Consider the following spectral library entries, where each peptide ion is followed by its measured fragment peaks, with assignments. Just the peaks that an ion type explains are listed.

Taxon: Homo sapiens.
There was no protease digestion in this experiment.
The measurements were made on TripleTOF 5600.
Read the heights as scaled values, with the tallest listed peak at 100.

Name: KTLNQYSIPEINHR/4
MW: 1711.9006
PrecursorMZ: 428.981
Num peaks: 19
136.074 46 immonium Y
374.694 10 y6-NH3²⁺
426.219 14 y3
440.252 23 b4-NH3
539.304 55 y4
564.789 13 y9²⁺
568.306 18 b5-NH3
585.335 47 b5
591.292 11 internal PEINH
668.351 58 y5
720.403 17 a6
748.382 8 y6-NH3
748.397 11 b6
765.406 100 y6
817.413 11 b7-H2O
818.405 13 b7-NH3
835.441 11 b7
965.511 86 y8
1128.592 23 y9
Certainty: 99%